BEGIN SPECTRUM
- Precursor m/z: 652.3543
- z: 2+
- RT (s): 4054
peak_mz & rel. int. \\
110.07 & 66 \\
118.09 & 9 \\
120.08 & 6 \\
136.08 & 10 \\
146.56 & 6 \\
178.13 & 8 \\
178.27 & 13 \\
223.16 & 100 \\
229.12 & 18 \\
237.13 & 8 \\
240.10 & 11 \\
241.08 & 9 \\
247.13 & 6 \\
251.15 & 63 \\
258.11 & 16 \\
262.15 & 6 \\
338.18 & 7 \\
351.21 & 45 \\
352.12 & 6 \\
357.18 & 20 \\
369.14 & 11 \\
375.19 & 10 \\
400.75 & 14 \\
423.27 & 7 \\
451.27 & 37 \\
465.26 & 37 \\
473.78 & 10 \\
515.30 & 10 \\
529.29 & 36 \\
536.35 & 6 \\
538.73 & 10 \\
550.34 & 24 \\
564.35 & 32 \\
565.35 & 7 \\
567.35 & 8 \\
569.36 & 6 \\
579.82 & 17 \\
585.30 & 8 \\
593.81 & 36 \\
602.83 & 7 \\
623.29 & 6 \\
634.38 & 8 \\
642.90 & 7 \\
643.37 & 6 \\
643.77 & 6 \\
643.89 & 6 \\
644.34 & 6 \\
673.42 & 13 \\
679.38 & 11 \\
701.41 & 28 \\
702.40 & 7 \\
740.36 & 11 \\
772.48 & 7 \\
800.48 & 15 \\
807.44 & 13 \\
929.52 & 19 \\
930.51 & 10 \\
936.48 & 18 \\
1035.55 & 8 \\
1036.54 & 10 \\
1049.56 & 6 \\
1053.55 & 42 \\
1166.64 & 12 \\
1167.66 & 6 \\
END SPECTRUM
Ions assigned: y(1) +V = 118.09; y(2) +E = 247.13; y(3) +Q = 375.19; y(6) +HVE = 740.36; y(9) +SLL = 1053.55; y(10) +I = 1166.64; b(2) +HI = 251.15; b(3) +S = 338.18; b(4) +L = 451.27; b(5) +L = 564.35; b(6) +H = 701.41; b(6)²⁺ = 351.21; b(7) +V = 800.48; b(7)²⁺ = 400.75; b(8) +E = 929.52; b(8)²⁺ = 465.26; b(9)²⁺ +Q = 529.29; b(10)²⁺ +E = 593.81; y(2)-H2O = 229.12; y(3)-H2O = 357.18; y(9)-H2O = 1035.55; y(9)-NH3 = 1036.54; b(10)-NH3²⁺ = 585.30; a(2) = 223.16; a(4) = 423.27; a(6) = 673.42; a(7) = 772.48; internal-HV = 237.13; internal-EQ-H2O = 240.10; internal-EQ = 258.11; imm H = 110.07
Likeliest peptide: HISLLHVEQEV
Confidence: very strong, 99%
Bonds covered: 10 of 10
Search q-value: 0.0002
Species: Homo sapiens
Observed mass: 1302.694 Da
Residues whose order the peaks leave open: none

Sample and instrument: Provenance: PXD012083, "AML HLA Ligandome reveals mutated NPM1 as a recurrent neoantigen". Material from Homo sapiens was analysed. Sample details: clinical group: acute myeloid leukemia; extract: HLA-bound peptides (immunoprecipitation). The peptides were analyzed without enzymatic digestion. MS/MS fragmentation: HCD.